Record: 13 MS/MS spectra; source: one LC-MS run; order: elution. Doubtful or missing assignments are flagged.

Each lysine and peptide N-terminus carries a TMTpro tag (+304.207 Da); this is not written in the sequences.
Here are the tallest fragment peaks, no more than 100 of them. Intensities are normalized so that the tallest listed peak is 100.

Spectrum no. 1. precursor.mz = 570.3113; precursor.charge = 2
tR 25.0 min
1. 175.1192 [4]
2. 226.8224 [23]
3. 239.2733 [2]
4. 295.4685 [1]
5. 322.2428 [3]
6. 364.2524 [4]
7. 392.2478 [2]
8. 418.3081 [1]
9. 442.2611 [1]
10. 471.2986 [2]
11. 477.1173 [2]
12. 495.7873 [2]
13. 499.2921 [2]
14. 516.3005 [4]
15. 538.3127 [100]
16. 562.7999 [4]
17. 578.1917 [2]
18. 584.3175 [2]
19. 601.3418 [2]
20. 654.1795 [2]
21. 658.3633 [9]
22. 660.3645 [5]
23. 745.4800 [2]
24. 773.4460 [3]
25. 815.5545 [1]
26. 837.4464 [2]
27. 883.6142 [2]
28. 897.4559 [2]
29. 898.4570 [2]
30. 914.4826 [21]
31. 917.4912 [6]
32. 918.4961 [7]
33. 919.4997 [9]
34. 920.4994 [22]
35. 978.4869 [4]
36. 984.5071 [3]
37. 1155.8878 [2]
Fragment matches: 175.12 -> y1, 601.34 -> y5, 392.25 -> b1, 837.45 -> b5, 584.32 -> y5-NH3, 660.36 -> b4-CH4SO, 773.45 -> b5-CH4SO, 364.25 -> a1, 538.31 -> parent-CH4SO++
Putative peptide: SM(ox)GQIQR - 90%

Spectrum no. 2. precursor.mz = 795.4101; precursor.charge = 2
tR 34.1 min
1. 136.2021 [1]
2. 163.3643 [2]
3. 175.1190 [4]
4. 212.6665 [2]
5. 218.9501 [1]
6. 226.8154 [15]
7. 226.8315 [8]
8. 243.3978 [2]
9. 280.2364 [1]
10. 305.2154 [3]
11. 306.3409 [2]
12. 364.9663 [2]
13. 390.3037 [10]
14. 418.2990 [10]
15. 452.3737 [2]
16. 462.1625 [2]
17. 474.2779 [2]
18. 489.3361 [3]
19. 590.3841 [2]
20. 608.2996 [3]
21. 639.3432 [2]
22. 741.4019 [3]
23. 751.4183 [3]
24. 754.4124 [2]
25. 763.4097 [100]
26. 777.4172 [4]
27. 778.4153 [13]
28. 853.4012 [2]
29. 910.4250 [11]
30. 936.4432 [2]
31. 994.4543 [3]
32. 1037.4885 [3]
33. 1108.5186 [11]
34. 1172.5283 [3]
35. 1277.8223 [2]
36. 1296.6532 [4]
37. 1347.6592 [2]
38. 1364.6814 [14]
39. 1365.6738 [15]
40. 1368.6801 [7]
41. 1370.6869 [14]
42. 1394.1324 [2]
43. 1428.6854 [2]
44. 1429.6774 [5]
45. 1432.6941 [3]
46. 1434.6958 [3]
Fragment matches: 175.12 -> y1, 608.30 -> y6, 853.40 -> y9, 1172.53 -> y12, 418.30 -> b1, 489.34 -> b2, 590.38 -> b3, 936.44 -> y10-CH4SO, 1037.49 -> y11-CH4SO, 1108.52 -> y12-CH4SO, 1296.65 -> b11-H2O, 390.30 -> a1, 763.41 -> parent-CH4SO++, 305.22 -> intact tag
Putative peptide: IATM(ox)GSTGTSSTR - 90%

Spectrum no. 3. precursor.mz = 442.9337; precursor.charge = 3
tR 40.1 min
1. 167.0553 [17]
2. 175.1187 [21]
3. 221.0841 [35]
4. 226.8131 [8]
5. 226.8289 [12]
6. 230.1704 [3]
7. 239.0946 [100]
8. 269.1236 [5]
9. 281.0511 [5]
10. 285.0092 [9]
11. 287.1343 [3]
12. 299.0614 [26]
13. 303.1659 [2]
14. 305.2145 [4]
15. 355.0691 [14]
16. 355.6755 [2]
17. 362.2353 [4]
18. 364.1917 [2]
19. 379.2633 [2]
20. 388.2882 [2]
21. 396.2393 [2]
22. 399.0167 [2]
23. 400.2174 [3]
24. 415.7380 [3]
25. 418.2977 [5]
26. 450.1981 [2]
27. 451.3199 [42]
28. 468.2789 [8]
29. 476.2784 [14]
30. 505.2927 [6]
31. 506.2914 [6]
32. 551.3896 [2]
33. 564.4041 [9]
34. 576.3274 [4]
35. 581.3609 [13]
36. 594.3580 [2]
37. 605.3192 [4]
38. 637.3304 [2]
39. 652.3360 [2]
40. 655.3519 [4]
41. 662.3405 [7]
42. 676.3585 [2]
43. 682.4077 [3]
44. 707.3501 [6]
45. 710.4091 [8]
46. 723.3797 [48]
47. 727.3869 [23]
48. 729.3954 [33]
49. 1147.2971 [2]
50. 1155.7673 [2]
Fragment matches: 451.32 -> y1, 564.40 -> y2, 362.24 -> b1, 476.28 -> b2, 605.32 -> b3, 662.34 -> b4, 305.21 -> intact tag
Putative peptide: GNEGTIK - 90%

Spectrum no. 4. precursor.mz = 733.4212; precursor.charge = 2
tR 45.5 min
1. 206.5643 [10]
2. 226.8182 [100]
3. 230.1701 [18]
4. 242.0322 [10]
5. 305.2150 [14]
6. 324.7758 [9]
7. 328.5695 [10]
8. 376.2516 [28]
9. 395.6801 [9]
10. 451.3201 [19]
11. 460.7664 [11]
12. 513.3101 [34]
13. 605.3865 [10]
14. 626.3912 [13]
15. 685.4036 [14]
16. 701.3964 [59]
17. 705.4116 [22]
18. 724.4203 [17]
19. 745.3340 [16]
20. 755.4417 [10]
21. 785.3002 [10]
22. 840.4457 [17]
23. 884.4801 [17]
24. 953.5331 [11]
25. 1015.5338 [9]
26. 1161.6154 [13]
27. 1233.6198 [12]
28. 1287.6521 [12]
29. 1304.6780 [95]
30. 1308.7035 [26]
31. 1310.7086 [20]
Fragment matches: 451.32 -> y1, 840.45 -> y4, 953.53 -> y5, 376.25 -> b1, 513.31 -> b2, 626.39 -> b3, 755.44 -> b4, 884.48 -> b5, 724.42 -> parent-H2O++, 305.22 -> intact tag
Putative peptide: AHIEEMK - 99%

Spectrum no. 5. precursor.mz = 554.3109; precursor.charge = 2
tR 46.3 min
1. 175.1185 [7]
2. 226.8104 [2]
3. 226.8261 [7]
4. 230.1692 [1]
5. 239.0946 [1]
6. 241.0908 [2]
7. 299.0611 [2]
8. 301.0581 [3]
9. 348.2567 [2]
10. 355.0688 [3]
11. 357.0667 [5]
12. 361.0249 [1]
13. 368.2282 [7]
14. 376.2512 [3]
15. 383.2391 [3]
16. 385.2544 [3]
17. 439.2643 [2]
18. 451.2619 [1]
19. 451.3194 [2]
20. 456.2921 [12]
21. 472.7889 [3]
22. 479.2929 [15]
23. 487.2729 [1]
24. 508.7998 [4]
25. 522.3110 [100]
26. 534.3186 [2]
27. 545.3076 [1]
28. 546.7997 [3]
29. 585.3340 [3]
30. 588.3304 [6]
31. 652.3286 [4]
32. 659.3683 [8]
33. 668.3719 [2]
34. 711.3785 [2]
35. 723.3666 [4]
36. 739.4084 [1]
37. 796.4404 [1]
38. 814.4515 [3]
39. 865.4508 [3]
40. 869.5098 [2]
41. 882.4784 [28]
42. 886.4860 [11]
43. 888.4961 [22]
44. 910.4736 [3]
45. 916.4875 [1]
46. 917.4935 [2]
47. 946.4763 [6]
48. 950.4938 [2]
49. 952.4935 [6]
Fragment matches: 175.12 -> y1, 385.25 -> y3, 456.29 -> y4, 585.33 -> y5, 376.25 -> b1, 652.33 -> b3, 723.37 -> b4, 368.23 -> y3-NH3, 439.26 -> y4-NH3, 668.37 -> y6-CH4SO, 588.33 -> b3-CH4SO, 659.37 -> b4-CH4SO, 869.51 -> b6-CH4SO, 348.26 -> a1, 522.31 -> parent-CH4SO++, 545.31 -> parent-H2O++
Putative peptide: AM(ox)EAPLR - 90%

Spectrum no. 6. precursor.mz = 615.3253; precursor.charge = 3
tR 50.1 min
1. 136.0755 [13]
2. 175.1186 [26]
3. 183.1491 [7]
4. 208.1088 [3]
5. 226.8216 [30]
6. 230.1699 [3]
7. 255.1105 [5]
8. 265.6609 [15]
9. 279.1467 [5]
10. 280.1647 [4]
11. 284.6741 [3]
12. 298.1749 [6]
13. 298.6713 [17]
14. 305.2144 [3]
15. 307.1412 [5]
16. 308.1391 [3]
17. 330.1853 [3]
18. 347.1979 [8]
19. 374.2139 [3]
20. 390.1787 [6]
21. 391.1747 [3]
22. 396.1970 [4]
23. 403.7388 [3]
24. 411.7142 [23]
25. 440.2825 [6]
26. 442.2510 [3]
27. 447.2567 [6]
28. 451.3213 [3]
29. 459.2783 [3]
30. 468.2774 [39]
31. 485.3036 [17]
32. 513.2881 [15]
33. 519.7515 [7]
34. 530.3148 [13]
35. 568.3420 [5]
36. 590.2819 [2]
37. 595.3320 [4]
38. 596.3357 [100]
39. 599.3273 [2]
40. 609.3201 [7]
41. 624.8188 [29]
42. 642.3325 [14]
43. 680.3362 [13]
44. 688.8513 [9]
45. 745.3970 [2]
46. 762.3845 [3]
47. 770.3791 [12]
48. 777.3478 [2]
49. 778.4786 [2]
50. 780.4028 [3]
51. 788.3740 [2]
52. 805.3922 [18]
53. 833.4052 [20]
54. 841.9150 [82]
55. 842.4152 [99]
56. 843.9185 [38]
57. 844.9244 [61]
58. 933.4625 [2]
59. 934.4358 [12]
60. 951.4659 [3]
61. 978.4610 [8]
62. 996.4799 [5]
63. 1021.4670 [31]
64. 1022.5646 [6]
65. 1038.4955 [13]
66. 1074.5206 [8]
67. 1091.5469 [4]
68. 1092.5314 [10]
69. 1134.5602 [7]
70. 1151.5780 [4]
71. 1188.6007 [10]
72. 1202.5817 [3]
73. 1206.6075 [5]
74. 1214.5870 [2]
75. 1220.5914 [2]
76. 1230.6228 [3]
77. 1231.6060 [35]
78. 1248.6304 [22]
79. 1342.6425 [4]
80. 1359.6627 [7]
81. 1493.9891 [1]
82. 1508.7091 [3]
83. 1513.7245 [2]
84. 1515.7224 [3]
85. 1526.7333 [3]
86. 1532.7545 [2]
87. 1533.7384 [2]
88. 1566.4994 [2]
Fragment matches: 175.12 -> y1, 459.28 -> y3, 530.31 -> y4, 265.66 -> y4++, 330.19 -> y5++, 411.71 -> y6++, 951.47 -> y7, 1038.50 -> y8, 519.75 -> y8++, 1151.58 -> y9, 1248.63 -> y10, 624.82 -> y10++, 688.85 -> y11++, 468.28 -> b1, 596.34 -> b2, 442.25 -> y3-NH3, 513.29 -> y4-NH3, 642.33 -> y5-NH3, 805.39 -> y6-NH3, 934.44 -> y7-NH3, 1021.47 -> y8-NH3, 1134.56 -> y9-NH3, 1230.62 -> y10-H2O, 1231.61 -> y10-NH3, 1359.66 -> y11-NH3, 680.34 -> y11-NH3++, 440.28 -> a1, 568.34 -> a2, 609.32 -> parent-H2O+++, 280.16 -> PLS-H2O internal, 298.17 -> PLS internal, 590.28 -> PLSEY internal, 136.08 -> Y immonium, 305.21 -> intact tag
Putative peptide: YQPLSEYEAQRR - 99%

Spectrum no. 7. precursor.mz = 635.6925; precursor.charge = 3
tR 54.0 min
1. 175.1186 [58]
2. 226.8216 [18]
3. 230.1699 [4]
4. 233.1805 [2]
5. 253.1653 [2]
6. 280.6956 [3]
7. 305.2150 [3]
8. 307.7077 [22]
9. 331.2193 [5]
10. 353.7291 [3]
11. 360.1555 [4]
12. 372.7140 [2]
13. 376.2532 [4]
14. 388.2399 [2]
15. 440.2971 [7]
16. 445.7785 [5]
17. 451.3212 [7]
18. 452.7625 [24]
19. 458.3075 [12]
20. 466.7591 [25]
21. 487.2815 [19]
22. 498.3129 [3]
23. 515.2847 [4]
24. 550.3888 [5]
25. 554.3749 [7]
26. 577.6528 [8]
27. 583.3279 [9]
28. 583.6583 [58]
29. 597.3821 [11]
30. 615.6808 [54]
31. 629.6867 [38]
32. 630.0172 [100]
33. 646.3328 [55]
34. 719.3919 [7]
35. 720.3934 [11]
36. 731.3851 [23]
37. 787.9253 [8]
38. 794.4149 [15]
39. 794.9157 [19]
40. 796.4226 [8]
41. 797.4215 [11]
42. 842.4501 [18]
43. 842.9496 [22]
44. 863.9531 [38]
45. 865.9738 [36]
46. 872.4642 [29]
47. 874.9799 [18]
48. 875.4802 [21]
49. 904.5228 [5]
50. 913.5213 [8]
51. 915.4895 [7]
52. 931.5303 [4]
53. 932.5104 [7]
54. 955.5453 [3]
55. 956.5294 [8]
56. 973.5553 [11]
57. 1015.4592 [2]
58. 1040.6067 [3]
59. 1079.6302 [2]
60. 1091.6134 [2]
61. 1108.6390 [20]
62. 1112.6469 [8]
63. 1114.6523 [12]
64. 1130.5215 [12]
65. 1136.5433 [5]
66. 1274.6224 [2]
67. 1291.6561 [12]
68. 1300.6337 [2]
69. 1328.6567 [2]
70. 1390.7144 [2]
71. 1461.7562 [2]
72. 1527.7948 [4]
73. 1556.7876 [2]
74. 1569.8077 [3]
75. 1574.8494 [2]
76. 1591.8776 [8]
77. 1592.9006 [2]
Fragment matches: 175.12 -> y1, 331.22 -> y2, 307.71 -> y5++, 973.56 -> y8, 487.28 -> y8++, 280.70 -> b2++, 932.51 -> b5, 466.76 -> b5++, 515.28 -> b6++, 1291.66 -> b8, 646.33 -> b8++, 1390.71 -> b9, 1461.76 -> b10, 731.39 -> b10++, 1574.85 -> b11, 787.93 -> b11++, 865.97 -> b12++, 498.31 -> y4-NH3, 597.38 -> y5-NH3, 955.55 -> y8-H2O, 956.53 -> y8-NH3, 1328.66 -> y11-NH3, 915.49 -> b5-NH3, 1274.62 -> b8-NH3, 629.69 -> parent-H2O+++, 630.02 -> parent-NH3+++, 360.16 -> PFD internal, 440.30 -> VALR internal, 305.22 -> intact tag
Putative peptide: VRENEPFDVALRR - 99%

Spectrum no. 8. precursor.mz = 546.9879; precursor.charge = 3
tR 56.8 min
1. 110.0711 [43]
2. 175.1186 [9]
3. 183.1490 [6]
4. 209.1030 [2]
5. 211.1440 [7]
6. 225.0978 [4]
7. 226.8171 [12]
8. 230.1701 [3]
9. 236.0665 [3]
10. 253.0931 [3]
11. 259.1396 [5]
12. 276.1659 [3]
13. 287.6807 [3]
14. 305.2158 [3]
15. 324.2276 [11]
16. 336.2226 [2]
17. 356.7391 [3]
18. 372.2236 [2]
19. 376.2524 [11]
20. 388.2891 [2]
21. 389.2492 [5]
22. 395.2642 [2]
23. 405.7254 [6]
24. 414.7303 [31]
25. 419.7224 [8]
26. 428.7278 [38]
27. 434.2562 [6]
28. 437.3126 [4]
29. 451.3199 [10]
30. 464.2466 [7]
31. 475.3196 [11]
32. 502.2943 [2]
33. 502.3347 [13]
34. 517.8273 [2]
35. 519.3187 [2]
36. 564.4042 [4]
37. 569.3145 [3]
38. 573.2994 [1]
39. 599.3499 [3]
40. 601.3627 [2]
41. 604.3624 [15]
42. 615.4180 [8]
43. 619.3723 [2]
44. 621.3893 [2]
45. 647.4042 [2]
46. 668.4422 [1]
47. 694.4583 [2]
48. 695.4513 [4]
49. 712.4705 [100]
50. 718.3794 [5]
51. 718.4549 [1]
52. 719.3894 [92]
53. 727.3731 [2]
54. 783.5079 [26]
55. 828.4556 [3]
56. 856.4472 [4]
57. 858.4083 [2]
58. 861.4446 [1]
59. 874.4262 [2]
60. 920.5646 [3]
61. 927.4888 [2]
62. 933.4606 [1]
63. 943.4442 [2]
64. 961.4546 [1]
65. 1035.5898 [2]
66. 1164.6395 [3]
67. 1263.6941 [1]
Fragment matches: 175.12 -> y1, 276.17 -> y2, 389.25 -> y3, 502.33 -> y4, 615.42 -> y5, 712.47 -> y6, 356.74 -> y6++, 783.51 -> y7, 920.56 -> y8, 1035.59 -> y9, 1164.64 -> y10, 1263.69 -> y11, 376.25 -> b1, 475.32 -> b2, 604.36 -> b3, 719.39 -> b4, 856.45 -> b5, 428.73 -> b5++, 927.49 -> b6, 464.25 -> b6++, 569.31 -> b8++, 259.14 -> y2-NH3, 372.22 -> y3-NH3, 694.46 -> y6-H2O, 695.45 -> y6-NH3, 419.72 -> b5-H2O++, 828.46 -> a5, 183.15 -> PI-CO internal, 209.10 -> HA internal, 211.14 -> PI internal, 225.10 -> DH-CO internal, 253.09 -> DH internal, 324.23 -> PIL internal, 395.26 -> APIL internal, 437.31 -> PILI internal, 110.07 -> H immonium, 305.22 -> intact tag
Putative peptide: AVEDHAPILITR - 99%

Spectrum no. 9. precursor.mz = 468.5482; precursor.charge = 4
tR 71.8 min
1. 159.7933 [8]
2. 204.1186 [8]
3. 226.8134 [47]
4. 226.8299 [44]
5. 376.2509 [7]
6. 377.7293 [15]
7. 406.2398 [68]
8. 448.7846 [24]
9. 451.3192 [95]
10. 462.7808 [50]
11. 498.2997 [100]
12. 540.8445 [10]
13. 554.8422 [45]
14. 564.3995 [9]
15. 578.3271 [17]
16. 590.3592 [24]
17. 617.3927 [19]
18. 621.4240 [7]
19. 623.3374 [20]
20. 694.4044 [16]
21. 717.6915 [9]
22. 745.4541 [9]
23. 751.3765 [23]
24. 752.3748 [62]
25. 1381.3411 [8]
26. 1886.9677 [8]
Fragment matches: 451.32 -> y1, 564.40 -> y2, 621.42 -> y3, 376.25 -> b1, 617.39 -> b3, 377.73 -> b4++, 406.24 -> b5++, 462.78 -> b6++, 498.30 -> b7++, 554.84 -> b8++, 590.36 -> b9++
Putative peptide: AIQHGLAIAAGIK - 99%

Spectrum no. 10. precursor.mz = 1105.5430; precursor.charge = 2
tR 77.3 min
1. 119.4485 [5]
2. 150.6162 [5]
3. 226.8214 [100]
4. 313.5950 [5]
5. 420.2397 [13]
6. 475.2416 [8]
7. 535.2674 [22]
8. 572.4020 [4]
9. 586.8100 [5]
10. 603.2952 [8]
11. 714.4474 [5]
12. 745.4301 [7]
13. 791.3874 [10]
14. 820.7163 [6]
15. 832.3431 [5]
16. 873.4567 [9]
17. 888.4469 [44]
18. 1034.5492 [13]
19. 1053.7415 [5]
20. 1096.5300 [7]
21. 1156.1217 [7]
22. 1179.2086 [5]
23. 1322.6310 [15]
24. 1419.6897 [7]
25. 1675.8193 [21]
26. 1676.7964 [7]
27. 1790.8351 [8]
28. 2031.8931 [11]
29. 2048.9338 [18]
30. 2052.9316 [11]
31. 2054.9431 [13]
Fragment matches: 475.24 -> y3, 603.30 -> y4, 888.45 -> y6, 1419.69 -> y11, 1675.82 -> y14, 1790.84 -> y15, 420.24 -> b1, 535.27 -> b2, 791.39 -> b5, 1322.63 -> b10, 1096.53 -> parent-H2O++
Putative peptide: DDAGQTLTTDWVQWNR - 90%

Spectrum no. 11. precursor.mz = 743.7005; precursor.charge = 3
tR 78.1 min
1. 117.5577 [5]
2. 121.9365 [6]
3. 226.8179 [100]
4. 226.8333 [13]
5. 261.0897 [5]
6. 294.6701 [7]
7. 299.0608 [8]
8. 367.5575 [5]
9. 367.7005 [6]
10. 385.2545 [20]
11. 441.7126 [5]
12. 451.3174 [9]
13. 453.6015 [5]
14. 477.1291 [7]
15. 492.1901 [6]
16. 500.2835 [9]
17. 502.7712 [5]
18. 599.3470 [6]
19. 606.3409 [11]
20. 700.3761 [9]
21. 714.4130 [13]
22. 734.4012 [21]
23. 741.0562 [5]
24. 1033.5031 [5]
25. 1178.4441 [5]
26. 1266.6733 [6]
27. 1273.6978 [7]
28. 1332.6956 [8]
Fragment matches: 385.25 -> y3, 500.28 -> y4, 599.35 -> y5, 606.34 -> b3, 734.40 -> b4
Putative peptide: ATEQLSSMEM(ox)MAVDPLR - 35%; else ATEQLSSMEMM(ox)AVDPLR - 25%; else ATEQLSSM(ox)EMMAVDPLR - 25%
Same sequence; the site is what is uncertain.

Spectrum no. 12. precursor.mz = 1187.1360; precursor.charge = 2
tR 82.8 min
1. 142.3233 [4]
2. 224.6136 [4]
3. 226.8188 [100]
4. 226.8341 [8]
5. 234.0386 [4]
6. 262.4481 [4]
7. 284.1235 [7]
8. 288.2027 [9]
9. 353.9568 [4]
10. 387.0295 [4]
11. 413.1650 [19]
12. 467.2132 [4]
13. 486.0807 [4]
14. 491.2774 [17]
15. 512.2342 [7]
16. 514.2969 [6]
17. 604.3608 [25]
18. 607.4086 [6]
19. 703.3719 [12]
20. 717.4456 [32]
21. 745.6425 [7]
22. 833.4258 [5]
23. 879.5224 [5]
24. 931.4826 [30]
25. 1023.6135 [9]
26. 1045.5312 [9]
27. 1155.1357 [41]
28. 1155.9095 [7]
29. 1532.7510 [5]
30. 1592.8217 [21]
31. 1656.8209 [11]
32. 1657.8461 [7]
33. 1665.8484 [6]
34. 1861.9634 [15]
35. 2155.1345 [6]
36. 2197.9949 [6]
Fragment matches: 288.20 -> y2, 514.30 -> y4, 1656.82 -> y15, 491.28 -> b2, 604.36 -> b3, 717.45 -> b4, 1023.61 -> y9-CH4SO, 1592.82 -> y15-CH4SO, 1155.14 -> parent-CH4SO++
Putative peptide: GEILPGNDADLLVM(ox)TPELR - 90%

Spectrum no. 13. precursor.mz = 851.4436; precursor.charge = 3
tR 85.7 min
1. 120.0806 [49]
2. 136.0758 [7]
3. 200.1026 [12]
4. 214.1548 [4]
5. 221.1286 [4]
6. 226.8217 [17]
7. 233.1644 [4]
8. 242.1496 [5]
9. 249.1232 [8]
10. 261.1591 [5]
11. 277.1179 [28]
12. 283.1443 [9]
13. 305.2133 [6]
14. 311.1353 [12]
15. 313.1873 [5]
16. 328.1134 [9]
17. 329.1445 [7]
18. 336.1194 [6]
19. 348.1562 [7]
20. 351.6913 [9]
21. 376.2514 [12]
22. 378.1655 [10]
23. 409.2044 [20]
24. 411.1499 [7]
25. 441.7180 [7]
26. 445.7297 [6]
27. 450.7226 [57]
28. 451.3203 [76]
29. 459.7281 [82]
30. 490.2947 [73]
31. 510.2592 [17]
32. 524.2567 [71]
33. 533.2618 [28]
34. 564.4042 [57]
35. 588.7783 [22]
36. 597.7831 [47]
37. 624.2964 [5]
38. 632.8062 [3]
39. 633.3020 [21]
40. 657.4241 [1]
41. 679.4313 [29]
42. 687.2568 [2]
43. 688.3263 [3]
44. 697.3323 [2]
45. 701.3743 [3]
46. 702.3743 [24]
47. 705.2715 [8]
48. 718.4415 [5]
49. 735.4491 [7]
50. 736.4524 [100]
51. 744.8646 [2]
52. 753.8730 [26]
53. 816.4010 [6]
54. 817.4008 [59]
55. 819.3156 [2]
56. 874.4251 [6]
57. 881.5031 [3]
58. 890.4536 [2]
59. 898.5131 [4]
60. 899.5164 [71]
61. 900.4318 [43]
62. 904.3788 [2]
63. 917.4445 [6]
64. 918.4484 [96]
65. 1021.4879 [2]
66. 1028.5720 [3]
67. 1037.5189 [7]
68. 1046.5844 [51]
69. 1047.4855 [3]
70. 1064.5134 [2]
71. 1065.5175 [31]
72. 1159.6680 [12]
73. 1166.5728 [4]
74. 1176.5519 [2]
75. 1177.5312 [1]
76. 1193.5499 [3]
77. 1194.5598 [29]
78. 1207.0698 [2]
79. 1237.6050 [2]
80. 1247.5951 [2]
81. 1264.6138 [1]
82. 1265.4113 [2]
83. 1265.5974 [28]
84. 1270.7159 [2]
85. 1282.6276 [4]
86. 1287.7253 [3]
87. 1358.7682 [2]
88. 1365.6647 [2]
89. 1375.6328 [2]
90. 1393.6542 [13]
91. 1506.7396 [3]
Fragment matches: 451.32 -> y1, 564.40 -> y2, 679.43 -> y3, 736.45 -> y4, 899.52 -> y5, 1046.58 -> y6, 1159.67 -> y7, 1287.73 -> y8, 1358.77 -> y9, 376.25 -> b1, 490.29 -> b2, 702.37 -> b4, 817.40 -> b5, 918.45 -> b6, 1065.52 -> b7, 1194.56 -> b8, 1265.60 -> b9, 1393.65 -> b10, 1506.74 -> b11, 718.44 -> y4-H2O, 881.50 -> y5-H2O, 1028.57 -> y6-H2O, 900.43 -> b6-H2O, 1176.55 -> b8-H2O, 1177.53 -> b8-NH3, 1247.60 -> b9-H2O, 1375.63 -> b10-H2O, 890.45 -> a6, 1037.52 -> a7, 1166.57 -> a8, 1237.61 -> a9, 1365.66 -> a10, 200.10 -> AQ internal, 214.15 -> QL-CO internal, 221.13 -> TF-CO internal, 233.16 -> LF-CO internal, 242.15 -> QL internal, 249.12 -> TF internal, 261.16 -> LF internal, 277.12 -> FE internal, 311.14 -> EAQ-H2O internal, 313.19 -> AQL internal, 328.11 -> PDD internal, 329.14 -> EAQ internal, 336.12 -> YGD internal, 348.16 -> FEA internal, 378.17 -> TFE internal, 705.27 -> PDDTFE internal, 120.08 -> F immonium, 136.08 -> Y immonium, 305.21 -> intact tag
Putative peptide: ANPDDTFEAQLFYGDLK - 99%

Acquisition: The sample was digested using trypsin. MS instrument: Orbitrap Fusion Lumos.